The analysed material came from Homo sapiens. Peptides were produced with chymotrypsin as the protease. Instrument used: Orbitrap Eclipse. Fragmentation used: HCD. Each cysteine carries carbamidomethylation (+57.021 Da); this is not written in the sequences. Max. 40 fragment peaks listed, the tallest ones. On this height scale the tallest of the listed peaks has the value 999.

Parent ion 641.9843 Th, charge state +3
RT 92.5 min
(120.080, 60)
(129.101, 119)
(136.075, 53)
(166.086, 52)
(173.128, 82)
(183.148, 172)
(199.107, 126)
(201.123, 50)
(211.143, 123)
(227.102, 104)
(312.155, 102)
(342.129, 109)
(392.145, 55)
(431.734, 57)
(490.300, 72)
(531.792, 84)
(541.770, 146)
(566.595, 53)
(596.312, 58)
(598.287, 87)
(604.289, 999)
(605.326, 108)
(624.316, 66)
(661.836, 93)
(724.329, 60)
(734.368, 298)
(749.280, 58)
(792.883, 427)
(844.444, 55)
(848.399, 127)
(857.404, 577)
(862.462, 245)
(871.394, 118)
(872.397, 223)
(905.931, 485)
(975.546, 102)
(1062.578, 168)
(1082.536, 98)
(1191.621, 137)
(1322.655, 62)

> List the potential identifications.
1. LPEDFMESLKEDRTTL (firm, 99%)

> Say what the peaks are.
490.30 [y4], 605.33 [y5 +D], 734.37 [y6 +E], 862.46 [y7 +K], 431.73 [y7(2+)], 975.55 [y8 +L], 1062.58 [y9 +S], 531.79 [y9(2+)], 1191.62 [y10 +E], 596.31 [y10(2+)], 1322.66 [y11 +M], 661.84 [y11(2+)], 792.88 [y13(2+) +DF], 857.40 [y14(2+) +E], 905.93 [y15(2+) +P], 604.29 [y15(3+)], 211.14 [b2 +LP], 844.44 [y7-18], 848.40 [y14-18(2+)], 183.15 [a2], 173.13 [int(SL-28)], 199.11 [int(PE-28)], 201.12 [int(SL)], 227.10 [int(PE)], 342.13 [int(PED)], 392.15 [int(EDF)], 749.28 [int(PEDFME)], 120.08 [immonium F]